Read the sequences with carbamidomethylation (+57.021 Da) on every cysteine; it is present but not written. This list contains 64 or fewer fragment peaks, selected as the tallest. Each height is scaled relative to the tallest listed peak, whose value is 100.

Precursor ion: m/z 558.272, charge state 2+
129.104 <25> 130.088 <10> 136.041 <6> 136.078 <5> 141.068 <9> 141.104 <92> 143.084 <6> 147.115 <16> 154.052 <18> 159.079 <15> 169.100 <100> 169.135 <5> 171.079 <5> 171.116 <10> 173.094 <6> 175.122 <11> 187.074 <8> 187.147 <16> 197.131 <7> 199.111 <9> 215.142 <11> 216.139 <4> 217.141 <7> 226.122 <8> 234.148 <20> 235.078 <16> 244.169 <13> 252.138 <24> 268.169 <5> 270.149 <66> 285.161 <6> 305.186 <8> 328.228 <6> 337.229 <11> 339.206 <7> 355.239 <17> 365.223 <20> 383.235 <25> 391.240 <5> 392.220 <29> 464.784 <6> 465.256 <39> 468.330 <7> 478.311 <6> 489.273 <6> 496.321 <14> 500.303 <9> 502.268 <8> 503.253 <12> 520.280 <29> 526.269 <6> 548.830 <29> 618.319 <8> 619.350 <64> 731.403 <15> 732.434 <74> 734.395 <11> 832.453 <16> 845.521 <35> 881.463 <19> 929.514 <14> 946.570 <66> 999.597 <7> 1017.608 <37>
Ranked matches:
1. SM[Oxidation]FGTGQFPK (confidence 90%)
Mods: oxidation on M2
Matched intensity: 11%
Backbone bonds with an ion: 5 of 9
Precursor neutral mass: 1114.529 Da
Residues the ladder does not order: S1-M2, G4-Q7
Peak identities: y1 = 147.115; y2 = 244.169; y3 = 391.240; y7 = 734.395; y8 = 881.463; b2 = 235.078; y1-H2O = 129.104; y1-NH3 = 130.088; y4-NH3 = 502.268; b2-CH4SO = 171.079; precursor-CH4SO++ = 526.269
Apparently also in the isolation window: GEPTLELNDK (2+), giving b2 = 187.074; y4 = 489.273; y5 = 618.319; y6 = 731.403; y7 = 832.453

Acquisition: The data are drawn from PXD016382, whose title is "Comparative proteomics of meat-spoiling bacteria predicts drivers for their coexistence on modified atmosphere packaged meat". Experimental condition: material: bacterial cells; medium: meat simulation medium; time: exponential growth phase. Digestion was done with trypsin. Instrument: Q Exactive HF-X (fragmentation by HCD).